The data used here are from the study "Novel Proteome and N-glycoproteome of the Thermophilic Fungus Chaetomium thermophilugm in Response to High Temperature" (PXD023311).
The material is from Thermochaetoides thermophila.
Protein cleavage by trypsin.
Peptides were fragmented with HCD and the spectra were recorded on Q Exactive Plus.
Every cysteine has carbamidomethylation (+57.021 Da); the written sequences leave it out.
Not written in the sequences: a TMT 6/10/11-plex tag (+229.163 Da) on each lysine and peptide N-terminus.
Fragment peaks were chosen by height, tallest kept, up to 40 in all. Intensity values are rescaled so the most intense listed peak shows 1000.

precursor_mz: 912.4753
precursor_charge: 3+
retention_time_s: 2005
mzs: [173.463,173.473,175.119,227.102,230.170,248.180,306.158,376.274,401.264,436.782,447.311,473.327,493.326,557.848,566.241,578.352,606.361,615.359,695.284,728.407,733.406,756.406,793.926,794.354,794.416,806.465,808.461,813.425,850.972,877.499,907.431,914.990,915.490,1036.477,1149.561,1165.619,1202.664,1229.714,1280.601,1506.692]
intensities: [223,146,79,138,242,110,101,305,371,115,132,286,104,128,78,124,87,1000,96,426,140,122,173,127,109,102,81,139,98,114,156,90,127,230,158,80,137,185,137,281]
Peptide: KVDALEDPEMLELVEMEMR (very strong)
Chemical formula: C112[13C]8H201N25[15N]2O38S3
Precursor error: +1.6 ppm
Protein: Elongation factor Tu (CTHT_0065730, G0SGB5)
Organism: Chaetomium thermophilum
Assigned peaks:
- y1, 175.119
- internal-PE, 227.102
- whole tag, 230.170
- y2, 306.158
- b3^2+, 401.264
- b4^2+, 436.782
- b5^2+, 493.326
- b6^2+, 557.848
- y4, 566.241
- b7^2+, 615.359
- y5, 695.284
- b9^2+, 728.407
- b10^2+, 793.926
- y6, 794.354
- y7, 907.431
- b12^2+, 914.990
- b12^2+ isotope, 915.490
- y8, 1036.477
- y9, 1149.561
- b7, 1229.714
- y10, 1280.601
- y12, 1506.692